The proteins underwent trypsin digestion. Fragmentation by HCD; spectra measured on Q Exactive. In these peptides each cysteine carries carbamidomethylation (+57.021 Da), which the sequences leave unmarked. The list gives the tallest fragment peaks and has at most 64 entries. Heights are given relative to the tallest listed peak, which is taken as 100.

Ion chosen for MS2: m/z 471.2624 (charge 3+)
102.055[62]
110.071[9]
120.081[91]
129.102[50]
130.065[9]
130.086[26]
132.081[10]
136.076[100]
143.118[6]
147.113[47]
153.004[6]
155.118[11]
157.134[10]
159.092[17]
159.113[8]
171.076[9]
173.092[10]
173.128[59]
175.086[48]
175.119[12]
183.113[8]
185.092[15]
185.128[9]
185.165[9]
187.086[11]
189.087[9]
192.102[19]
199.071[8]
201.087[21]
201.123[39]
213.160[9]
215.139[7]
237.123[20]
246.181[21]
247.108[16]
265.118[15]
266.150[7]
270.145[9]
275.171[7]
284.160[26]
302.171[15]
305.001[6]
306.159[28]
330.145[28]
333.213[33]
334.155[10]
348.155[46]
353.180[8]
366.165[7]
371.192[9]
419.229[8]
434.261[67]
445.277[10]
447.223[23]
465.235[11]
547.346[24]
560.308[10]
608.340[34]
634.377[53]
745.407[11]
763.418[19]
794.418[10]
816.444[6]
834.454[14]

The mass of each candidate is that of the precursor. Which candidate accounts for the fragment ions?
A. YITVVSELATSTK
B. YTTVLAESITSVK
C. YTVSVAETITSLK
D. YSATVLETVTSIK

Answer: B, YTTVLAESITSVK. Matches among the b and y ions: 1 for A, 11 for B, 2 for C and 2 for D.

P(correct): 0.99
What each peak is: Imm-E at 102.055 | y1-H2O at 129.102 | y1-NH3 at 130.086 | Imm-Y at 136.076 | y1 at 147.113 | int(LA-CO) at 157.134 | int(TS-H2O) at 171.076 | int(AE-CO) at 173.092 | int(TV-CO) at 173.128 | int(TV-H2O) at 183.113 | int(LA) at 185.128 | int(VL-CO) at 185.165 | int(TS) at 189.087 | int(AE) at 201.087 | int(TV) at 201.123 | int(VL) at 213.160 | int(IT) at 215.139 | a2 at 237.123 | y2 at 246.181 | b2-H2O at 247.108 | b2 at 265.118 | int(TTV-H2O) at 284.160 | int(TTV) at 302.171 | y3 at 333.213 | b3-H2O at 348.155 | b3 at 366.165 | y4 at 434.261 | b4-H2O at 447.223 | b4 at 465.235 | y5 at 547.346 | b5-H2O at 560.308 | y6 at 634.377 | y7-H2O at 745.407 | y7 at 763.418 | y8-H2O at 816.444 | y8 at 834.454